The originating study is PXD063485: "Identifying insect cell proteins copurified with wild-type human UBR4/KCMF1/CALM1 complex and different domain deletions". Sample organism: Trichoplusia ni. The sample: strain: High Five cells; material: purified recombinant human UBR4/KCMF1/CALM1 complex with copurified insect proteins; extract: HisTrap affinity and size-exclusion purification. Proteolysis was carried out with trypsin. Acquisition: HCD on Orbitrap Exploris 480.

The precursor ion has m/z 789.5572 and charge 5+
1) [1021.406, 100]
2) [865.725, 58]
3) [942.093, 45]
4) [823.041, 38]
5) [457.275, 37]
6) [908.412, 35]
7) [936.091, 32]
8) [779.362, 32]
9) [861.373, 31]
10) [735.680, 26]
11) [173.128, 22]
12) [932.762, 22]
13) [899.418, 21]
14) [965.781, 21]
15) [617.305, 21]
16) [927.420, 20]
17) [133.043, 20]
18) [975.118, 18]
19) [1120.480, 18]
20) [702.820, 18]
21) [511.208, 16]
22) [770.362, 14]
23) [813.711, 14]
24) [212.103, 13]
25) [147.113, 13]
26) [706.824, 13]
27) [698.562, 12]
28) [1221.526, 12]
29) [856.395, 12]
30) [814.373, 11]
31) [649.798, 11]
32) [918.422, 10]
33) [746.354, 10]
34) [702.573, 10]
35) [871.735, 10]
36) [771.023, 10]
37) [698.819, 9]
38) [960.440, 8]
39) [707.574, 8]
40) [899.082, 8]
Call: C(+57.02)NC(+57.02)RQEMVTRNLGPGRFQMMQQTVC(+57.02)DEC(+57.02)PNVK, probability 90%
Elemental formula: C157H259N53O52S7
Calculated monoisotopic mass: 3942.7297 Da
Error: +5.1 ppm
Share of listed intensity explained: 63%
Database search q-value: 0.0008
Precursor neutral mass: 3942.750 Da
Stretches of unproven order: C1-Q18, P29-V31
Annotated peaks: {"1021.406": "y8", "865.725": "b21+++", "942.093": "b23+++", "823.041": "b20+++", "457.275": "y4", "908.412": "b22+++", "779.362": "b19+++", "861.373": "y7", "735.680": "b18+++", "617.305": "y5", "133.043": "a1", "975.118": "b24+++", "1120.480": "y9", "511.208": "y8++", "212.103": "int. PN", "147.113": "y1", "1221.526": "y10", "746.354": "y6"}